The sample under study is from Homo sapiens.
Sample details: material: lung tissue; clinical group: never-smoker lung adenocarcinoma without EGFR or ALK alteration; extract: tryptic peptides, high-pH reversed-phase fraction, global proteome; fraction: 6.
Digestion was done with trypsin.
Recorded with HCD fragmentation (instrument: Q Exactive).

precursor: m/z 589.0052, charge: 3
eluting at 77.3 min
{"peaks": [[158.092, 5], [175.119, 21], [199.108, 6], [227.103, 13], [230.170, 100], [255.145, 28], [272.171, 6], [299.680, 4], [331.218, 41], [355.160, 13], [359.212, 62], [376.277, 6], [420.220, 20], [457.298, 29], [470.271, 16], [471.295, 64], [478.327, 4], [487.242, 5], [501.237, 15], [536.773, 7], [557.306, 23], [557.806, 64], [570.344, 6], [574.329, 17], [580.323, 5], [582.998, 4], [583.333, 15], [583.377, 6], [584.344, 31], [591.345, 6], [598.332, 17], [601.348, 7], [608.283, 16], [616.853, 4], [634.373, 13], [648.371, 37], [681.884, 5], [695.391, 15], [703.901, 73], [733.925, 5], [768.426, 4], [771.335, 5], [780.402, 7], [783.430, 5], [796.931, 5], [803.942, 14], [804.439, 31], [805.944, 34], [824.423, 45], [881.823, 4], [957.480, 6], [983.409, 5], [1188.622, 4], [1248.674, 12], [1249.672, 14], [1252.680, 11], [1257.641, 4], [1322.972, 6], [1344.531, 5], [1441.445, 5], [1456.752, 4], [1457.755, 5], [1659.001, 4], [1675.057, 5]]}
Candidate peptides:
1. [TMT6plex]-EPQK[TMT6plex]PEQPTPR: 99%
Elemental formula: C72[13C]8H131N19[15N]2O23; Calculated mass: 1763.9936 Da; Bond coverage: 7 of 10; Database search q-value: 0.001; Precursor neutral mass: 1763.994 Da
Assigned peaks: 230.170 [intact tag], 703.901 [y(10)^2], 471.295 [b(4)^2], 359.212 [b(1)], 824.423 [y(7)], 331.218 [a(1)], 648.371 [b(7)^2], 584.344 [b(6)^2], 255.145 [y(2)-17], 175.119 [y(1)], 598.332 [y(5)], 470.271 [y(4)], 583.333 [precursor-17^3], 695.391 [y(10)-17^2], 227.103 [internal PE], 355.160 [internal PEQ], 583.377 [internal PQK[TMT6plex]], 272.171 [y(2)], 591.345 [y(8)^2], 199.108 [internal PT], 158.092 [y(1)-17], 580.323 [y(5)-18], 582.998 [precursor-18^3]